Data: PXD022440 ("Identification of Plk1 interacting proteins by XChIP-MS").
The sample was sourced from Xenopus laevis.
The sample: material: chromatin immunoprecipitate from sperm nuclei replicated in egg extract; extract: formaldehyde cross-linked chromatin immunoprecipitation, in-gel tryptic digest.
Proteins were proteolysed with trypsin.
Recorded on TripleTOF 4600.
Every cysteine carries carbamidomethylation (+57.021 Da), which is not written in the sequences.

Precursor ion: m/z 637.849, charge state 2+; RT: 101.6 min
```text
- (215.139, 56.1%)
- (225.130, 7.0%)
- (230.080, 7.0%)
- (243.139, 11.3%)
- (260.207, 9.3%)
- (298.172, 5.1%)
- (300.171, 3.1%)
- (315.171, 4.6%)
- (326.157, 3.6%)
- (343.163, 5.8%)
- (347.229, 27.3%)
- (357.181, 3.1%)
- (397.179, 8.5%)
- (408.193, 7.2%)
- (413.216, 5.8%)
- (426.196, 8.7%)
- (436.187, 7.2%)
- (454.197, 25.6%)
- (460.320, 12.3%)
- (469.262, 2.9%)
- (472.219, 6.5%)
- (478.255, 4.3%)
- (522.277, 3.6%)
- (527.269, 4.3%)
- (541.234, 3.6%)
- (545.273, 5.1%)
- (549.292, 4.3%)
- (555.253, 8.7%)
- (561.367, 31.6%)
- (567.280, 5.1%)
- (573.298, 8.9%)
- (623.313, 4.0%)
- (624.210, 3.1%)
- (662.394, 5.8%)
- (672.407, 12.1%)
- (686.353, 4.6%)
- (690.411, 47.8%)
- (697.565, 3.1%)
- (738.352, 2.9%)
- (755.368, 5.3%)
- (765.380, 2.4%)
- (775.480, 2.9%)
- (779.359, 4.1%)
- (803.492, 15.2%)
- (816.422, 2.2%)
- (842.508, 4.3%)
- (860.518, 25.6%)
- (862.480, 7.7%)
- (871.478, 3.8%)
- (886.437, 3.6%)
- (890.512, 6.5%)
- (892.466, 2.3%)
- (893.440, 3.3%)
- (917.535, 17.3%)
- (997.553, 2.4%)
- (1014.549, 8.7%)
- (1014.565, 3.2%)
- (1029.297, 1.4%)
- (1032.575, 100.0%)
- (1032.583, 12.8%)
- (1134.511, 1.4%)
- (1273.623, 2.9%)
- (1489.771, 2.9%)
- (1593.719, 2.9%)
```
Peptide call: EIDGGLETISLK
Confidence: 0.99
Molecular formula: C55H95N13O21
Calculated mass: 1273.6765 Da
Intensity explained: 68%
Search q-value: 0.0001
Measured neutral mass: 1273.683 Da
Order taken from the database: E1-I2, S10-K12
Peak assignments: 347.229 is y3, 460.320 is y4, 561.367 is y5, 690.411 is y6, 803.492 is y7, 860.518 is y8, 917.535 is y9, 1032.575 is y10, 243.139 is b2, 672.407 is y6-H2O, 842.508 is y8-H2O, 1014.549 is y10-H2O, 225.130 is b2-H2O, 397.179 is b4-H2O, 454.197 is b5-H2O, 567.280 is b6-H2O, 215.139 is a2, 230.080 is DGG internal, 343.163 is IDGG internal, 357.181 is GGLE internal